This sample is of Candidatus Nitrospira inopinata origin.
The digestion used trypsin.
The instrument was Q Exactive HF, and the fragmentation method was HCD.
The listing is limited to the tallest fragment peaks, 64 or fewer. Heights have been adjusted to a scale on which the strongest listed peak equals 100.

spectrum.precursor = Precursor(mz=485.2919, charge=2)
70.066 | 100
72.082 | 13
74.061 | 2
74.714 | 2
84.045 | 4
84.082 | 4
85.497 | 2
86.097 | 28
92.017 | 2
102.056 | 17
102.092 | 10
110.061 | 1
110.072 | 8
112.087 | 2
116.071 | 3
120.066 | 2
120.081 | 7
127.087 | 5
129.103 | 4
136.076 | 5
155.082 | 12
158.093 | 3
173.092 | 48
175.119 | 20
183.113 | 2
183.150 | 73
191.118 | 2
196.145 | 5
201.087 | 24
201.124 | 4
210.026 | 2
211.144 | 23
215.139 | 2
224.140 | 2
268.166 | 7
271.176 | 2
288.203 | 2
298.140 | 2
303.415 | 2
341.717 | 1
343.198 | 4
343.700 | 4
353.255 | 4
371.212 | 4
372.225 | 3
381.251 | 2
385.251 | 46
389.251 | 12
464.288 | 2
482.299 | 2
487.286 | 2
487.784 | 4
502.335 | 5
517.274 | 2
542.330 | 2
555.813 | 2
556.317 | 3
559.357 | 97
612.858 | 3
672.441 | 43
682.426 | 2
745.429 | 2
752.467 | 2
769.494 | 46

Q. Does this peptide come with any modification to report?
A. No reportable modification.

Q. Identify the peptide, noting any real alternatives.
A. AEPLGITIR
Confidence: confident

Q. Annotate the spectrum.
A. 175.119 -> y1, 288.203 -> y2, 389.251 -> y3, 502.335 -> y4, 559.357 -> y5, 672.441 -> y6, 769.494 -> y7, 385.251 -> y7++, 201.087 -> b2, 298.140 -> b3, 158.093 -> y1-NH3, 271.176 -> y2-NH3, 372.225 -> y3-NH3, 542.330 -> y5-NH3, 752.467 -> y7-NH3, 173.092 -> a2, 183.150 -> int. PL-CO, 211.144 -> int. PL, 215.139 -> int. IT, 268.166 -> int. PLG, 381.251 -> int. PLGI, 482.299 -> int. PLGIT, 70.066 -> immonium P, 74.061 -> immonium T, 84.045 -> immonium E-H2O, 86.097 -> immonium L/I, 102.056 -> immonium E, 112.087 -> immonium R-NH3

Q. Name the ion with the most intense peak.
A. The peak at m/z 70.066 comes from immonium P, that is, the immonium ion of proline.

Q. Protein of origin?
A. Glycine dehydrogenase (decarboxylating) (gcvP, A0A0S4KNF6), residues 192 to 200.